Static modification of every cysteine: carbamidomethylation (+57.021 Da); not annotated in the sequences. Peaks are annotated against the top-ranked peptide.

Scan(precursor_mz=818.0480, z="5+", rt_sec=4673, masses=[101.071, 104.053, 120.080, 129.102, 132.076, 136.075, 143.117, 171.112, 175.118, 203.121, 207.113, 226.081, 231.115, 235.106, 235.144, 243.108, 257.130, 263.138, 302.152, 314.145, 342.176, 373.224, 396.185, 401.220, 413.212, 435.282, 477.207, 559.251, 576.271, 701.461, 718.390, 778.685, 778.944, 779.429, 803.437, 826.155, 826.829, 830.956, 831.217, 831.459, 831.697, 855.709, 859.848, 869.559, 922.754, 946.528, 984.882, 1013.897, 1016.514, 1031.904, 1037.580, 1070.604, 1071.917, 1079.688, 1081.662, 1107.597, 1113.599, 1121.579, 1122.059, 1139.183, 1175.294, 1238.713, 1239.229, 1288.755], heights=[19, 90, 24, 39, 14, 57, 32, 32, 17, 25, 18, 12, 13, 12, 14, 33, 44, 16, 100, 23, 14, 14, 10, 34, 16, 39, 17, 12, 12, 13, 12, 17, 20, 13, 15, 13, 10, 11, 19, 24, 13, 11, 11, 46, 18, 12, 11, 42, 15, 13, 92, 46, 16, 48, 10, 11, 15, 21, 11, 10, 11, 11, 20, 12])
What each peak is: immonium Q at 101.071, immonium M at 104.053, immonium Y at 136.075, a2 at 143.117, b2 at 171.112, y1 at 175.118, int MV-CO at 203.121, int YA-CO at 207.113, int MV at 231.115, int YA at 235.106, int VY-CO at 235.144, int NQ at 243.108, int VY at 263.138, b3 at 302.152, int ANQ at 314.145, int NQV at 342.176, a4 at 373.224, b4 at 401.220, int ANQV at 413.212, y8 2+ at 435.282, int YANQ at 477.207, y6 at 701.461, y23 3+ at 826.155, y8 at 869.559, y27 3+ at 984.882, y28 3+ at 1013.897, y29 3+ at 1037.580, y30 3+ at 1070.604, y10 at 1079.688
Candidate sequences:
  GLMVYANQVASDMMVSLMKTLKVHSSGKPIPASVVLKR [90%]
Modifications: none
Calculated mass: 4085.2026 Da
Cleavages seen: 12 of 37
Protein: A-kinase anchor protein 4 (AKAP4, Q5JQC9)
Position in protein: 332-369
Protein's organism: Homo sapiens

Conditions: Species: Homo sapiens. Sample details: material: ejaculated spermatozoa. Protein cleavage by trypsin. The data were collected using HCD fragmentation.